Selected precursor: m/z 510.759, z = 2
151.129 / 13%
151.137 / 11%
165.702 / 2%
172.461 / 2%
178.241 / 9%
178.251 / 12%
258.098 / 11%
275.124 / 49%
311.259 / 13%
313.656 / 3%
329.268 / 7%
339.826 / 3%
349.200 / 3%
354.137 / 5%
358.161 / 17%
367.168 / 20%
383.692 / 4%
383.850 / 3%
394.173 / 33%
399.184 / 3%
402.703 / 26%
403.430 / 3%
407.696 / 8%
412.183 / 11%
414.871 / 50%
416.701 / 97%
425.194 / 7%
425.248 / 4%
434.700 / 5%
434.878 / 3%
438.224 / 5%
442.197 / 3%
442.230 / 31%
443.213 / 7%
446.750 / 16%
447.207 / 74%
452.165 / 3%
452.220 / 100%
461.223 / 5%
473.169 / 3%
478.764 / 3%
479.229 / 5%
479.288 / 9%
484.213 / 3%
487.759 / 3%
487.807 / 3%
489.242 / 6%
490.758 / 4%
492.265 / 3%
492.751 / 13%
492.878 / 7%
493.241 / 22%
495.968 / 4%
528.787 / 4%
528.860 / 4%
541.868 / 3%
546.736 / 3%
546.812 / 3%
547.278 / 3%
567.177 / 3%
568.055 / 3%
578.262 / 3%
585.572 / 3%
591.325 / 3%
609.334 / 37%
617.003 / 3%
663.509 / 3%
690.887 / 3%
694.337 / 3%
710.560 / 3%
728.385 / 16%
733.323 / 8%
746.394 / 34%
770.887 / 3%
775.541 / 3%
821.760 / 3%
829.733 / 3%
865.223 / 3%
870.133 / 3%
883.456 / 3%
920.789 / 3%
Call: HHHPSHVAV
Est. probability: 99%
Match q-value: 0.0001 | From protein: TSC22 domain family protein 1 (TSC22D1, Q15714) | Protein positions: 236-244 | Neutral mass: 1019.503 Da
Interpreted peaks:
| m/z | ion |
|---|---|
| 425.248 | y_4 |
| 609.334 | y_6 |
| 746.394 | y_7 |
| 883.456 | y_8 |
| 442.230 | y_8²⁺ |
| 275.124 | b_2 |
| 412.183 | b_3 |
| 733.323 | b_6 |
| 367.168 | b_6²⁺ |
| 416.701 | b_7²⁺ |
| 452.220 | b_8²⁺ |
| 591.325 | y_6-H2O |
| 728.385 | y_7-H2O |
| 394.173 | b_3-H2O |
| 578.262 | b_5-H2O |
| 358.161 | b_6-H2O²⁺ |
| 407.696 | b_7-H2O²⁺ |
| 443.213 | b_8-H2O²⁺ |

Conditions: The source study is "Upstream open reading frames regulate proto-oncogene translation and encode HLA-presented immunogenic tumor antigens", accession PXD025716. Species sampled: Homo sapiens. Experimental condition: material: CD34-enriched hematopoietic progenitor cells from mobilized blood; clinical group: benign (no hematological malignancy); extract: HLA class I peptides (W6/32 immunoaffinity); method: nano-LC-MS/MS, Orbitrap Fusion Lumos, CID, positive. Proteolytic digestion was not part of the sample preparation. The fragmentation method was CID.